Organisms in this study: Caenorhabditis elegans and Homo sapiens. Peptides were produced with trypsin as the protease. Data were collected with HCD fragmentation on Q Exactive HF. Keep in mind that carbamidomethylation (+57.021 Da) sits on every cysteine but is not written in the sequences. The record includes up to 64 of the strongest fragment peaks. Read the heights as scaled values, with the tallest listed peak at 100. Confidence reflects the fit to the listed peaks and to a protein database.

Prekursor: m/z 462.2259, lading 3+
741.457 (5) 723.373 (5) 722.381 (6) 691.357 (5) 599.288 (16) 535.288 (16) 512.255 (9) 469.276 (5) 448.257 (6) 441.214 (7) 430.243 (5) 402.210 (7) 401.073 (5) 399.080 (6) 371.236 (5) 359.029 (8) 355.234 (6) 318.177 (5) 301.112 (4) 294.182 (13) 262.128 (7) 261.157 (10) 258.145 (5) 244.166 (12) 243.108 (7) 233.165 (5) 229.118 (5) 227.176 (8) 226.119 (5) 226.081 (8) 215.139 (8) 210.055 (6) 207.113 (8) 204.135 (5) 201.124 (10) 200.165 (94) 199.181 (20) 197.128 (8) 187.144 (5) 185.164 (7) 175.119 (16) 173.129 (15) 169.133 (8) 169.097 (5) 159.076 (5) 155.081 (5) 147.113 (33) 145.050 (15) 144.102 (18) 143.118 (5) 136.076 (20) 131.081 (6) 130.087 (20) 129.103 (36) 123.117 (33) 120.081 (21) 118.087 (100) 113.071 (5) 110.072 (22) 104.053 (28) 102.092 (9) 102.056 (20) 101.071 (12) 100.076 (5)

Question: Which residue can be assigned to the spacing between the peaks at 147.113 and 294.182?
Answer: The spacing of 147.069 matches phenylalanine (F), whose residue mass is 147.068.

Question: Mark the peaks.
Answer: y_1 +K at 147.113 | y_2 +F at 294.182 | y_3 +M(ox) at 441.214 | y_4 +A at 512.255 | y_5 +S at 599.288 | b_2 +II at 227.176 | b_3 +Q at 355.234 | b_4 +N at 469.276 | y_1-H2O at 129.103 | y_1-NH3 at 130.087 | y_4-CH4SO at 448.257 | y_5-CH4SO at 535.288 | a_2 at 199.181 | int(NEG) at 301.112 | Q immonium at 101.071 | E immonium at 102.056 | M immonium at 104.053 | F immonium at 120.081

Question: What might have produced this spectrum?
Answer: IIQNEGMSAM(ox)FK
Est. probability: 99%

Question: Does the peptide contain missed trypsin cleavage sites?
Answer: No site was missed.

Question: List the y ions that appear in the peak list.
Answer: y1, y2, y3, y4 and y5.

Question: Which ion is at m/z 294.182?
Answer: m/z 294.182 is labelled y_2, which refers to the last 2 residues (FK), charge 1+.